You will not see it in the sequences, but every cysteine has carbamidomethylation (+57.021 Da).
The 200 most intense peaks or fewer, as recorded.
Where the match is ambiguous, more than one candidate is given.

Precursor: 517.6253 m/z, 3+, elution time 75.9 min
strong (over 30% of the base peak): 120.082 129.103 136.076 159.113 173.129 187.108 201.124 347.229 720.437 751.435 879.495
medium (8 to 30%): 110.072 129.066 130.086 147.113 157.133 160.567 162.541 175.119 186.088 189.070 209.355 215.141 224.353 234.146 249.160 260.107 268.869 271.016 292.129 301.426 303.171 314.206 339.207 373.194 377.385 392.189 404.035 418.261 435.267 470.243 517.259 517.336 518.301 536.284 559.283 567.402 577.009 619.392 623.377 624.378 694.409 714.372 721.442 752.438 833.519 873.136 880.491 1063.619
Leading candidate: SVIGMAIGAGAYILSK
ID confidence: very high, 99%
Mods: none; Calculated mass: 1549.8538 Da; Precursor mass error: +0.2 ppm; Neutral mass: 1549.854 Da
Fragment ions:
129.066  int(GA)
129.103  y1-H2O
130.086  y1-NH3
136.076  imm. Y
147.113  y1
159.113  a2
173.129  int(LS-CO)
186.088  int(GAG)
187.108  b2
189.070  int(GM)
201.124  int(LS)
234.146  y2
260.107  int(GMA)
292.129  int(GAY)
314.206  int(ILS)
339.207  b4-H2O
347.229  y3
470.243  b5-H2O
623.377  y5
624.378  y5 M+1
694.409  y6
751.435  y7
752.438  y7 M+1
879.495  y9
880.491  y9 M+1
1063.619  y11

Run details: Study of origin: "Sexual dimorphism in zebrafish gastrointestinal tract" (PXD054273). This sample is of Danio rerio origin. Conditions of this sample: material: gastrointestinal tract. Digested with trypsin. Fragmentation by HCD; spectra measured on Q Exactive HF.